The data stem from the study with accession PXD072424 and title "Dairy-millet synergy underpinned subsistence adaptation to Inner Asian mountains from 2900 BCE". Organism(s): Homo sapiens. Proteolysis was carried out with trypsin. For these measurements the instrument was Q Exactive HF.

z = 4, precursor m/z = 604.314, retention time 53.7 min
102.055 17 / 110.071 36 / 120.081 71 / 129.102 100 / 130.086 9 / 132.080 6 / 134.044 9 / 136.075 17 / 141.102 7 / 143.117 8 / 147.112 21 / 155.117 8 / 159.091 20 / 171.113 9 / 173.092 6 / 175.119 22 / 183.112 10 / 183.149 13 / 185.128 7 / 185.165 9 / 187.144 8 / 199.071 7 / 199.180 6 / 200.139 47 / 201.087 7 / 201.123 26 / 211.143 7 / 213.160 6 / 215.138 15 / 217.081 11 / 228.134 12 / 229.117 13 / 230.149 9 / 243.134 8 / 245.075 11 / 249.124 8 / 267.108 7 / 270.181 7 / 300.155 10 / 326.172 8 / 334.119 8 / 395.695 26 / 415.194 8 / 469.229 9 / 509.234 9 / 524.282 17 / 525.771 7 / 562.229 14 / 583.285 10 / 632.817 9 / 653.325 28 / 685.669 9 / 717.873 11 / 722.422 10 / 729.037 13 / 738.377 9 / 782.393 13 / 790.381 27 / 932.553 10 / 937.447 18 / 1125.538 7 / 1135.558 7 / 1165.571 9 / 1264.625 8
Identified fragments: 175.12 = y1 +R; 524.28 = y4 +YSV; 653.33 = y5 +Q(+0.98); 790.38 = y6 +H; 395.70 = y6++; 937.45 = y7 +F; 469.23 = y7++; 525.77 = y8++ +I; 1165.57 = y9 +N(+0.98); 583.29 = y9++; 1264.63 = y10 +V; 632.82 = y10++; 717.87 = y12++ +GI; 782.39 = y13++ +E; 729.04 = y18+++; 230.15 = b2 +TK; 738.38 = b6; 270.18 = int(GIV); 300.16 = int(LEG); 509.23 = int(LEEH); 102.06 = E immonium; 110.07 = H immonium; 120.08 = F immonium; 136.08 = Y immonium
Match: TKLEEHLEGIVN(+0.98)IFHQ(+0.98)YSVR
Estimated confidence: 99%
Calculated mass: 2413.2278 Da; Explained intensity: 44%; From protein: Protein S100-A12 (S100A12, P80511); Organism: Homo sapiens; Precursor neutral mass: 2413.227 Da; Order taken from the database: T1-K2, L3-H6, G9-I10, Y17-V19